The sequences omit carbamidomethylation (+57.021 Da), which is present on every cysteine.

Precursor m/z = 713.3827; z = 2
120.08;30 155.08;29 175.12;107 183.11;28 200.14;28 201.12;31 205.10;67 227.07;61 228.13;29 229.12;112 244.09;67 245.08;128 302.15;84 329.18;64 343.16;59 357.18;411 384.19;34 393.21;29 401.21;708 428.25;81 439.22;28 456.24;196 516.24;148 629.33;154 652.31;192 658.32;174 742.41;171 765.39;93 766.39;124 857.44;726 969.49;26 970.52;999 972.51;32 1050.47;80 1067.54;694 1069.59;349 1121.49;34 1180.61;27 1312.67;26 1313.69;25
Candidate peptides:
* LDQVIDLIDPER	firm, 99%
Calculated mass: 1424.7511 Da
Error: -0.2 ppm
Bond coverage: 10 of 11
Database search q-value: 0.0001
Protein match: Alanine--tRNA ligase (LOC113504918, A0A7E5WRG9)
Residues: 788-799
Neutral mass: 1424.751 Da
Peak labels: 175.12 (y1), 401.21 (y3), 516.24 (y4), 629.33 (y5), 742.41 (y6), 857.44 (y7), 970.52 (y8), 1069.59 (y9), 1312.67 (y11), 229.12 (b2), 357.18 (b3), 456.24 (b4), 384.19 (y3-NH3), 1180.61 (y10-NH3), 439.22 (b4-NH3), 201.12 (a2), 329.18 (a3), 428.25 (a4), 200.14 (internal QV-CO), 228.13 (internal QV), 244.09 (internal DQ), 343.16 (internal DQV)

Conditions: The study's record names Spodoptera frugiperda and Trichoplusia ni. The sample was digested using trypsin. Processing: isotope clusters collapsed and converted to charge 1; other peaks left as measured.